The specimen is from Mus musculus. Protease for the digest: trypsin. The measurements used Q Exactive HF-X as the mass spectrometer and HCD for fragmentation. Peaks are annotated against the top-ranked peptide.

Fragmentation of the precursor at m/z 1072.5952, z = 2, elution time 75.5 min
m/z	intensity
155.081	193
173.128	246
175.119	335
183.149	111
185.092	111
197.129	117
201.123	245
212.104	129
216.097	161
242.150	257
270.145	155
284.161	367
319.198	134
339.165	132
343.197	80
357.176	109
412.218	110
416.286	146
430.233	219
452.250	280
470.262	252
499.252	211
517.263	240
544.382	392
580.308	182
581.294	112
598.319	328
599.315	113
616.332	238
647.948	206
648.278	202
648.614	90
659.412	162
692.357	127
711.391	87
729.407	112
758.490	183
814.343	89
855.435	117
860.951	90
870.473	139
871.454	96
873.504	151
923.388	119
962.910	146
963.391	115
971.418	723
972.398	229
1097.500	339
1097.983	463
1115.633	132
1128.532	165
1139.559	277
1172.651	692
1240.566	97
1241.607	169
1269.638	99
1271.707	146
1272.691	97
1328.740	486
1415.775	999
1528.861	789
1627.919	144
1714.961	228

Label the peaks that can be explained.
y4+ 416.286 | y5+ 544.382 | y6+ 659.412 | y7+ 758.490 | y8+ 873.504 | y10+ 1115.633 | y11+ 1172.651 | y13+ 1328.740 | y14+ 1415.775 | y15+ 1528.861 | y16+ 1627.919 | y17+ 1714.961 | b4+ 430.233 | b5+ 517.263 | b6+ 616.332 | b7+ 729.407 | b3-H2O+ 284.161 | b4-H2O+ 412.218 | b5-H2O+ 499.252 | b6-H2O+ 598.319 | int(IS-CO) 173.128 | int(IS) 201.123 | int(QS) 216.097 | int(LQ) 242.150 | int(TLQ) 343.197

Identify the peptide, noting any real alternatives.
STLQSVISGVGELDVDKGLVK (confidence 0.99)

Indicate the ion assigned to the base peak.
m/z 1415.775 = y14+; the last 14 residues (SGVGELDVDKGLVK), charge 1+.

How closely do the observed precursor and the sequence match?
The error is +1.0 ppm relative to the theoretical m/z of 1072.5941.